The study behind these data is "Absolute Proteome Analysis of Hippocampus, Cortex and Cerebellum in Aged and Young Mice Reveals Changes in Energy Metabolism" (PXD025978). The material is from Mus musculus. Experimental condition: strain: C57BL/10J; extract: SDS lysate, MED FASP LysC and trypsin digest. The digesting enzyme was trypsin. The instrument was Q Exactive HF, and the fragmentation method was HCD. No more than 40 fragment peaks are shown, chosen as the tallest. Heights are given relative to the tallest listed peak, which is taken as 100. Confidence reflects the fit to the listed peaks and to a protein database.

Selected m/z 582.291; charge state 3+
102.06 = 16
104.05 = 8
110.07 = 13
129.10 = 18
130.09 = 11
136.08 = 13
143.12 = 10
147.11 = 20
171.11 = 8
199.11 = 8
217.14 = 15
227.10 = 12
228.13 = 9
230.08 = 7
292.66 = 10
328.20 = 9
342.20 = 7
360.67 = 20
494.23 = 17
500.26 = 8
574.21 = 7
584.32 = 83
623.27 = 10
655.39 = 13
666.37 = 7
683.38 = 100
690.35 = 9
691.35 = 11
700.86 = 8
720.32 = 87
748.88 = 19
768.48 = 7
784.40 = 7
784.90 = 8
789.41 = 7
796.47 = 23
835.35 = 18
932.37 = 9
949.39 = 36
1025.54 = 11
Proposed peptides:
#1 QRVAEVLNDPESMEK [0.99]
Mods: none
Formula: C72H121N21O27S
Theoretical neutral mass: 1743.8461 Da
Intensity explained: 80%
Cleavages seen: 8 of 14
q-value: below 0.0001
Protein: Kinesin light chain 1 (Klc1, O88447)
Protein's organism: Mus musculus
Residues the ladder does not order: Q1-E5, S12-E14
Ion assignments:
102.06 = 16 (E immonium)
104.05 = 8 (M immonium)
110.07 = 13 (?)
129.10 = 18 (y1-H2O)
130.09 = 11 (y1-NH3)
136.08 = 13 (?)
143.12 = 10 (VA-CO internal)
147.11 = 20 (y1)
171.11 = 8 (VA internal)
199.11 = 8 (PE-CO internal)
217.14 = 15 (?)
227.10 = 12 (PE internal)
228.13 = 9 (LN internal)
230.08 = 7 (ND internal)
292.66 = 10 (b5 2+)
328.20 = 9 (?)
342.20 = 7 (b6 2+)
360.67 = 20 (y6 2+)
494.23 = 17 (y4)
500.26 = 8 (?)
574.21 = 7 (?)
584.32 = 83 (b5)
623.27 = 10 (y5)
655.39 = 13 (a6)
666.37 = 7 (?)
683.38 = 100 (b6)
690.35 = 9 (?)
691.35 = 11 (?)
700.86 = 8 (?)
720.32 = 87 (y6)
748.88 = 19 (?)
768.48 = 7 (?)
784.40 = 7 (?)
784.90 = 8 (?)
789.41 = 7 (?)
796.47 = 23 (b7)
835.35 = 18 (y7)
932.37 = 9 (y8-NH3)
949.39 = 36 (y8)
1025.54 = 11 (b9)